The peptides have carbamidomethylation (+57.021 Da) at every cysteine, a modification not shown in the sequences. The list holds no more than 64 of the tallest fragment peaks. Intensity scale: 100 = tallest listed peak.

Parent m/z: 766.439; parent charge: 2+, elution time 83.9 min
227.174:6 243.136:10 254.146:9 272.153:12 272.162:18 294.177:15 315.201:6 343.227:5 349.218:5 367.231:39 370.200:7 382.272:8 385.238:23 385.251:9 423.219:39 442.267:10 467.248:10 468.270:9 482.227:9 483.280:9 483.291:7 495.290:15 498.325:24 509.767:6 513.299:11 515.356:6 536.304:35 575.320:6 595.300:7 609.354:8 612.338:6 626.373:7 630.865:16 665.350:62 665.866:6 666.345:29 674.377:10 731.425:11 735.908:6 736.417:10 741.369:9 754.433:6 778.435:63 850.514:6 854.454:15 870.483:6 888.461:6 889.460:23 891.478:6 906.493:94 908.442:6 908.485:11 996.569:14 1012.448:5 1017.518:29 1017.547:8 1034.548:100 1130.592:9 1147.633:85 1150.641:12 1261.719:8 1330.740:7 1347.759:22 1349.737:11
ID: AISILQQLEIEFK
Estimated confidence: 99%
Chemical formula: C71H118N16O21; Calculated monoisotopic mass: 1530.8657 Da; Bond coverage: 10 of 12; Protein: Eukaryotic initiation factor 4A-II (EIF4A2, Q14240); Protein positions: 88-100; Termini: one end was not made by the enzyme; Stretches of unproven order: A1-I2, F12-K13
Peak labels: 1034.548 -> y8 | 906.493 -> y7 | 1147.633 -> y9 | 778.435 -> y6 | 665.350 -> y5 | 367.231 -> b4-H2O | 423.219 -> y3 | 536.304 -> y4 | 1017.518 -> y8-NH3 | 498.325 -> b5 | 889.460 -> y7-NH3 | 385.238 -> b4 | 1347.759 -> y11 | 272.162 -> b3 | 630.865 -> y10^2 | 294.177 -> y2 | 996.569 -> b9 | 674.377 -> y11^2 | 442.267 -> int(SILQ) | 1130.592 -> y9-NH3 | 254.146 -> b3-H2O | 609.354 -> b6-NH3 | 1330.740 -> y11-NH3 | 483.291 -> int(ILQQ) | 754.433 -> b7 | 850.514 -> b8-NH3 | 227.174 -> int(IL) | 665.866 -> y11-NH3^2

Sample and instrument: Taxon: Homo sapiens. Sample conditions: material: esophagogastric junction tissue. Digest: trypsin. Instrument for these spectra: autoflex.